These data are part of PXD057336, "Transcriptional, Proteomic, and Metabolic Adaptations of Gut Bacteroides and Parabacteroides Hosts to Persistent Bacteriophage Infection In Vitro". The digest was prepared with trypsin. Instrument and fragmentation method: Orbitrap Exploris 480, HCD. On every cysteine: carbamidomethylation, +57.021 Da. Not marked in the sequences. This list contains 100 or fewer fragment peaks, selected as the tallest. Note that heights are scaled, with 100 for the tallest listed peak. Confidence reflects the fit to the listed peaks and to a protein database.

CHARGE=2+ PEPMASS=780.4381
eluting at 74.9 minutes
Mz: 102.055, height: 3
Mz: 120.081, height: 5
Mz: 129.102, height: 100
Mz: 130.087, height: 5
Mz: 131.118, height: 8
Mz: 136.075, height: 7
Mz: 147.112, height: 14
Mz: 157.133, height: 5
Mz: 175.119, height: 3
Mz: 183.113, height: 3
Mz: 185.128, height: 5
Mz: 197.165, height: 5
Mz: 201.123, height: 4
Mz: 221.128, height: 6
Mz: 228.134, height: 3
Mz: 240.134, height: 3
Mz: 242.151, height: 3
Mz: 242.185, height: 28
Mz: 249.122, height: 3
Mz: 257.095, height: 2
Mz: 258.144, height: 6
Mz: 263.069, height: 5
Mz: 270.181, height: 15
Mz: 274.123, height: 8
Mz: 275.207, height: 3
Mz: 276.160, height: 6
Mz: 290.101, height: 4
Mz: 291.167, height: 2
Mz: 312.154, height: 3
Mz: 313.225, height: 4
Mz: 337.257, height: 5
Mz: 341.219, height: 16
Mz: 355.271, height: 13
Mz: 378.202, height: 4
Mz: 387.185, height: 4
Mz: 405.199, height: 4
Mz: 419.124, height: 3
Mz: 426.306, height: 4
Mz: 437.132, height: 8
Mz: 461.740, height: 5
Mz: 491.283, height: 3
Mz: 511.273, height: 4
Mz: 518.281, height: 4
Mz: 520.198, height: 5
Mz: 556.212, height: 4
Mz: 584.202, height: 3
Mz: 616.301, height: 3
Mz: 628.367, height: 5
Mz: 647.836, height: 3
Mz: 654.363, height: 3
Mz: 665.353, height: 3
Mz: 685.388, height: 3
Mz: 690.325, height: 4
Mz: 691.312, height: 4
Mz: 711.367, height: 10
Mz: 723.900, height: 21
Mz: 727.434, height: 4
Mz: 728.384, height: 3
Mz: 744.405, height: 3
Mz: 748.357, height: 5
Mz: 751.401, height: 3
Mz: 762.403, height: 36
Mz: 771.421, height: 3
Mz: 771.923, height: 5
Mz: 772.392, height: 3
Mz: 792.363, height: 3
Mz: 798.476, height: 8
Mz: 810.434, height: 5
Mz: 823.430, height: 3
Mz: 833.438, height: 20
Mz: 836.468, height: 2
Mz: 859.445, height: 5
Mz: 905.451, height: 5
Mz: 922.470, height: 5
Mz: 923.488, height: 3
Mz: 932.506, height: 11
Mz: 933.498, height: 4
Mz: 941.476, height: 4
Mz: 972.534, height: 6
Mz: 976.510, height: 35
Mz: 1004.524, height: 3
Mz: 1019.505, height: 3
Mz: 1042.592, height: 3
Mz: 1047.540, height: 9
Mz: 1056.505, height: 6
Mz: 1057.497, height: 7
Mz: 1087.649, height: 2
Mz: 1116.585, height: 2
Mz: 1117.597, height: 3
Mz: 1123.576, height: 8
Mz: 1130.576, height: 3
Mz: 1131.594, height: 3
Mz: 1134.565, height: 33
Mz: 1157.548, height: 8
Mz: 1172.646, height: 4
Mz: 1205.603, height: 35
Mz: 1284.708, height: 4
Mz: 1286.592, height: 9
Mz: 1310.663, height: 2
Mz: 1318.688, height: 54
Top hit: IKLASDVAPFLEEK [0.99]
Backbone bonds with an ion: 13 of 13; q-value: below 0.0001; Observed mass: 1558.862 Da
Peak assignments: E immonium = 102.055, F immonium = 120.081, y1-H2O+ = 129.102, y1-NH3+ = 130.087, y1+ = 147.112, int LA-CO = 157.133, int LA = 185.128, b2+ = 242.185, y2-H2O+ = 258.144, int KLA = 313.225, b3-H2O+ = 337.257, b3+ = 355.271, y3-H2O+ = 387.185, y3+ = 405.199, b4+ = 426.306, y4+ = 518.281, int PFLEE = 616.301, b6+ = 628.367, y5+ = 665.353, y13++ = 723.900, b7+ = 727.434, y6+ = 762.403, precursor-H2O++ = 771.421, precursor-NH3++ = 771.923, b8+ = 798.476, y7+ = 833.438, y8+ = 932.506, b10+ = 1042.592, y9+ = 1047.540, y10+ = 1134.565, y11+ = 1205.603, b12+ = 1284.708, y12+ = 1318.688
Probable co-eluting peptide: LCETDMVGYLSSGK [z=2] - b2+ = 274.123, y3+ = 291.167, y5+ = 491.283, y7+ = 711.367, y8+ = 810.434, y9+ = 941.476, y10+ = 1056.505, y11+ = 1157.548, y12+ = 1286.592